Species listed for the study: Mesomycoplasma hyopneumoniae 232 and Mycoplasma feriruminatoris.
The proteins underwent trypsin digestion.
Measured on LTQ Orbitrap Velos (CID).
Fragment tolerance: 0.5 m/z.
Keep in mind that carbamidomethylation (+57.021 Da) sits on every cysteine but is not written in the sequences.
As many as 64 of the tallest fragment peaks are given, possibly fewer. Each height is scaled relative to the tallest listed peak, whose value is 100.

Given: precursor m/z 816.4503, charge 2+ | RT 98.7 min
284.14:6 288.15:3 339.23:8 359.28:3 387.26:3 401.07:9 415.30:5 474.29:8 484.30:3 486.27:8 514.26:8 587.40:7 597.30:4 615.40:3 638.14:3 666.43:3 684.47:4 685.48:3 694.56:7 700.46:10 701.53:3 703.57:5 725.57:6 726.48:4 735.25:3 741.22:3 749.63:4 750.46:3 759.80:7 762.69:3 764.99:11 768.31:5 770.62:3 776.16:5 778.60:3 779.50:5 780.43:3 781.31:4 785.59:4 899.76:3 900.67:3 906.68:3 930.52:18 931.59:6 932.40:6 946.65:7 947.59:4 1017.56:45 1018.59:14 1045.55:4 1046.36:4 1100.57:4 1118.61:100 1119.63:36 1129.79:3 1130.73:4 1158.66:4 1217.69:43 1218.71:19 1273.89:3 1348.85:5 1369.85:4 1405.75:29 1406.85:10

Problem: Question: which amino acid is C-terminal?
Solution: K, lysine.

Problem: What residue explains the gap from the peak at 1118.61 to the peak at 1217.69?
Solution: The spacing comes out at 99.08. That corresponds to valine (V), residue mass 99.07.

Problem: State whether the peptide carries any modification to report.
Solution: No modification to report.

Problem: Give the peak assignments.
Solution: 284.14 = b3, 359.28 = y3, 387.26 = a4, 415.30 = b4, 474.29 = y4, 486.27 = a5, 514.26 = b5, 597.30 = b6-H2O, 615.40 = b6, 684.47 = b7-H2O, 700.46 = y6, 701.53 = y6+i, 703.57 = y13²⁺, 930.52 = y8, 931.59 = y8+i, 932.40 = b9, 1017.56 = y9, 1018.59 = y9+i, 1045.55 = b10, 1100.57 = y10-H2O, 1118.61 = y10, 1119.63 = y10+i, 1158.66 = b11, 1217.69 = y11, 1218.71 = y11+i, 1348.85 = y12, 1405.75 = y13, 1406.85 = y13+i

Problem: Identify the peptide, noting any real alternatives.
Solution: LIGMVTSDDIIDIVK, probability 0.99

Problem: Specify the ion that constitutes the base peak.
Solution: The ion observed at m/z 1118.61 is y10. It represents the last 10 residues (TSDDIIDIVK), charge 1+.

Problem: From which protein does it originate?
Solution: Magnesium transporter MgtE (mgtE, Q600H0, Mesomycoplasma hyopneumoniae), residues 236 to 250.

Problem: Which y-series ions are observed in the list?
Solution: y3, y4, y6, y8, y9, y10, y11, y12 and y13.